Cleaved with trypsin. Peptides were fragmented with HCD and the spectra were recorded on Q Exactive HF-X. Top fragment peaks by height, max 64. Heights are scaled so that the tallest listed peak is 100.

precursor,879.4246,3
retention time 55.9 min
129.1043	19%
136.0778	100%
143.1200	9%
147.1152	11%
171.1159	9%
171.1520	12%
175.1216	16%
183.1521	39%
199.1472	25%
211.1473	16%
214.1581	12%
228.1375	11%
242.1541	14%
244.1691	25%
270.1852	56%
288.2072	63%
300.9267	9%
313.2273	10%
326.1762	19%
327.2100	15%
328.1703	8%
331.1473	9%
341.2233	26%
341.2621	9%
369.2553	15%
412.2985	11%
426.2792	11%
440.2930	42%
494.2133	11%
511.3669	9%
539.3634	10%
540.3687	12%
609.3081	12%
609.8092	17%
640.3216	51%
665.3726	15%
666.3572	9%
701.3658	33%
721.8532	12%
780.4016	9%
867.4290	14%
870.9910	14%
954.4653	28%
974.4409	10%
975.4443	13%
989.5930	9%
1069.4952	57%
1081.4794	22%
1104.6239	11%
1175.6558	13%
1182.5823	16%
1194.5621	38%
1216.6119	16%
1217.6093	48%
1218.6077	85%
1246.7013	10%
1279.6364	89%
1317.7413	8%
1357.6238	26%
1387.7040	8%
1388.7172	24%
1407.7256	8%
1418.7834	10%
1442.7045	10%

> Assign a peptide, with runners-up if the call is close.
1. KMNPMVYC(+57.02)GLYPIDSSDYVDLR: secure

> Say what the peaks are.
136.0778 immonium Y
143.1200 GL-28 internal
171.1159 GL internal
175.1216 y1
183.1521 PI-28 internal
211.1473 PI internal
288.2072 y2
326.1762 PID internal
331.1473 C(+57.02)GL internal
494.2133 YC(+57.02)GL internal
640.3216 y11(2+)
665.3726 y5
721.8532 y12(2+)
780.4016 y6
867.4290 y7
954.4653 y8
1069.4952 y9
1081.4794 b9
1182.5823 y10
1194.5621 b10
1279.6364 y11
1357.6238 b11
1442.7045 y12
Another precursor seems to contribute: VVAVGLPSDSMDLNIPK/2 at m/z 877.98, with y1 147.1152, b2 199.1472, y2 244.1691, b3 270.1852, b4 369.2553, b5 426.2792, b6 539.3634, y11 1216.6119